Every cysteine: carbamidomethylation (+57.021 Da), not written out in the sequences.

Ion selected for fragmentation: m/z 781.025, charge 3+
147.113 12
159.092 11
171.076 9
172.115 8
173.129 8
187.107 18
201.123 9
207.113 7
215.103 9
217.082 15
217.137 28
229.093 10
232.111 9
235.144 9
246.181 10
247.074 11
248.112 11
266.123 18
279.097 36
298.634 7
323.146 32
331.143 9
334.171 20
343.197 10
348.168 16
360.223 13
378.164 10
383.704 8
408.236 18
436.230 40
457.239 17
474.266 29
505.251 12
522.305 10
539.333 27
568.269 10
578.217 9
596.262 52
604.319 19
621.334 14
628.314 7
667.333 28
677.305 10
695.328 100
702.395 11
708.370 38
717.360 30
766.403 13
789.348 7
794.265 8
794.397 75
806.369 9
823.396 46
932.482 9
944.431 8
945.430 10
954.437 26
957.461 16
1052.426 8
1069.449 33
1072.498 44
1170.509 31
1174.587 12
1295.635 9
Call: GAHGICVVYDVTDMDSFNNVK
P(correct): 99%
PTMs: only the fixed ones | Chemical formula: C100H153N27O34S2 | Calculated mass: 2340.0515 Da | Matched intensity: 69% | Backbone bonds with an ion: 16 of 20 | Source protein: GTP-binding protein ypt1 (MMYC01_200780, A0A175WGS8) | Stretches of unproven order: G1-H3, D10-V11, T12-D13
Peak annotations: 147.113 -> y(1), 173.129 -> internal-VT-CO, 187.107 -> internal-DV-CO, 201.123 -> internal-VT, 215.103 -> internal-DV, 217.082 -> internal-TD, 229.093 -> internal-NN, 246.181 -> y(2), 247.074 -> internal-DM, 248.112 -> b(3)-H2O, 266.123 -> b(3), 279.097 -> internal-YD, 298.634 -> b(6)(2+), 323.146 -> b(4), 331.143 -> internal-GIC, 343.197 -> y(3)-NH3, 348.168 -> b(7)(2+), 360.223 -> y(3), 378.164 -> internal-VYD, 408.236 -> a(5), 436.230 -> b(5), 457.239 -> y(4)-NH3, 474.266 -> y(4), 568.269 -> a(6), 596.262 -> b(6), 621.334 -> y(5), 667.333 -> a(7), 695.328 -> b(7), 708.370 -> y(6), 766.403 -> a(8), 794.397 -> b(8), 806.369 -> y(7)-NH3, 823.396 -> y(7), 954.437 -> y(8), 957.461 -> b(9), 1052.426 -> y(9)-NH3, 1170.509 -> y(10)

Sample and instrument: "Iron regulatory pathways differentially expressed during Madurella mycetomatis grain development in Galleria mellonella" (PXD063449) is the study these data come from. Taxon: Madurella mycetomatis. Sample conditions: strain: MM55; material: mycelia; treatment: iron limitation; time: 7 days; medium: iron-deplete yeast nitrogen base with glucose and glutamine, pH 6.5; extract: SDS lysate, FASP tryptic digest. The protease used was trypsin. Setup: Q Exactive, HCD.